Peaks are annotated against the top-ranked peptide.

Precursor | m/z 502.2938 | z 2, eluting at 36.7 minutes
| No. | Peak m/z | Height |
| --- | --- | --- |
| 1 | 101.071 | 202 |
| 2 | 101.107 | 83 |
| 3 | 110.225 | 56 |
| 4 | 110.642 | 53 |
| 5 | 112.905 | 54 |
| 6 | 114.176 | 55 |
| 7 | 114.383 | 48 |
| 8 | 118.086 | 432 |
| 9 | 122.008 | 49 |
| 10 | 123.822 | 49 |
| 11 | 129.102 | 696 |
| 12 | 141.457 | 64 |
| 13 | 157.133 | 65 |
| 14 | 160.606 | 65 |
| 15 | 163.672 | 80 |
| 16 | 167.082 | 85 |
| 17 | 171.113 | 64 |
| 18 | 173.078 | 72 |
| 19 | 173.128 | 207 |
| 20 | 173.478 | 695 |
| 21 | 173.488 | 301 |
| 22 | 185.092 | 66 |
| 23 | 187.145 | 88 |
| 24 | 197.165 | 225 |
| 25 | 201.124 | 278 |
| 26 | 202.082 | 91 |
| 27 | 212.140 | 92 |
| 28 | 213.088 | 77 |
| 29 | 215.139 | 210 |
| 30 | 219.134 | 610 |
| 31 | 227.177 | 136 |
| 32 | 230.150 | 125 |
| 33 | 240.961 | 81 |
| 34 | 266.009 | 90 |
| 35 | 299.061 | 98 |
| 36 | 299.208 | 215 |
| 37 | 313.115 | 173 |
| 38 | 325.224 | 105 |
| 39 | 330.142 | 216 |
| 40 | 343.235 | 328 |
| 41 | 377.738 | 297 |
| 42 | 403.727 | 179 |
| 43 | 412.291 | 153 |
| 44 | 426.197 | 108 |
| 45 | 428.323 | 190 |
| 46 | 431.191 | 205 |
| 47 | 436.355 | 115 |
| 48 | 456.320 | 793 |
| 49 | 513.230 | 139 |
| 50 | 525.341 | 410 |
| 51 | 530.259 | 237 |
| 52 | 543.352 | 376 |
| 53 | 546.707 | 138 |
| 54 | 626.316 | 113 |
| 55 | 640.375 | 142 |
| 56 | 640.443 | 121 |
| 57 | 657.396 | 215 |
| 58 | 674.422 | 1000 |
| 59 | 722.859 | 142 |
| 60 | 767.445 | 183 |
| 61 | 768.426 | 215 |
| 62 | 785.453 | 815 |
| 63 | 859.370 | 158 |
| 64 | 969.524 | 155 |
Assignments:
101.071 immonium Q
101.107 a1
118.086 y1
187.145 int. TI-CO
201.124 y2-H2O
202.082 int. SN
212.140 b2-H2O
215.139 int. TI
219.134 y2
227.177 int. IL
230.150 b2
325.224 b3-H2O
330.142 int. SNQ
343.235 b3
428.323 a4
431.191 int. SNQT
456.320 b4
525.341 b5-H2O
530.259 y5-H2O
543.352 b5
657.396 b6
767.445 b7-H2O
768.426 b7-NH3
785.453 b7
Ranking:
* KTILSNQTV - confident
Modified residues: none
Calculated monoisotopic mass: 1002.5710 Da
Bonds covered: 7 of 8
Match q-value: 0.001
Protein match: Large ribosomal subunit protein uL6 (RPL9, P32969)
Stretches of unproven order: K1-T2

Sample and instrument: The analysed material came from Homo sapiens. Sample conditions: run type: fraction series; strain: SK-N-MC expressing HLA-A*02:01; material: cells; health: Ewing sarcoma; treatment: untreated; extract: HLA class I peptides (bb7.2 immunoprecipitation); fraction: 3. No protease was used to prepare these peptides. The instrument was Orbitrap Fusion.